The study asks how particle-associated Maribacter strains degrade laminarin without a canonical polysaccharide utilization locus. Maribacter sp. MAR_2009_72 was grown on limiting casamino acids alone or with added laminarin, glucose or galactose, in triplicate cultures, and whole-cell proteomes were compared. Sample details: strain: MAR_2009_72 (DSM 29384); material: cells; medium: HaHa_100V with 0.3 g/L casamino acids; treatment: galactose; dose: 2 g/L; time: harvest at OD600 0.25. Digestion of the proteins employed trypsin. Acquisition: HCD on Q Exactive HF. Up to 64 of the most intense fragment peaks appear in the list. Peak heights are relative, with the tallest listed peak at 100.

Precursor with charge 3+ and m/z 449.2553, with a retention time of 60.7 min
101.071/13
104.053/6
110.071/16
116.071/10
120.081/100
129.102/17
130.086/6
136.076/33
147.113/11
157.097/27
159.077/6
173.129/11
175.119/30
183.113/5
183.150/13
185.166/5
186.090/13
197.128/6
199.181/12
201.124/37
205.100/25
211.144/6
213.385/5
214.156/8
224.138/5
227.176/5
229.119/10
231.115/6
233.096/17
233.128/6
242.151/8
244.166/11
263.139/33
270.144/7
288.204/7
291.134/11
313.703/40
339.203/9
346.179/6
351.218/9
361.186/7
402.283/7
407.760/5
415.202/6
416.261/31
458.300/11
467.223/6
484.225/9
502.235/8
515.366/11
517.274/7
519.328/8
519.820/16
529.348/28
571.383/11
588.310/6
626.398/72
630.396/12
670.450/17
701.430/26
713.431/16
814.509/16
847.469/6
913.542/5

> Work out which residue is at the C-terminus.
That is arginine (R).

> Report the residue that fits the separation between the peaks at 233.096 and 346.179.
A difference of 113.083 is observed; it matches leucine or isoleucine (L/I), residue mass 113.084.

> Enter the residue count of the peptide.
12 residues.

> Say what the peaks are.
101.071 -> imm. Q, 104.053 -> imm. M, 175.119 -> y1, 205.100 -> a2, 233.096 -> b2, 288.204 -> y2, 313.703 -> y5 2+, 339.203 -> int. PLQ, 346.179 -> b3, 415.202 -> b4-H2O, 416.261 -> y3, 502.235 -> b5-H2O, 529.348 -> y4, 626.398 -> y5, 713.431 -> y6, 913.542 -> y8

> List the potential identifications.
TMLSSLSPLQIR (prob. 99%)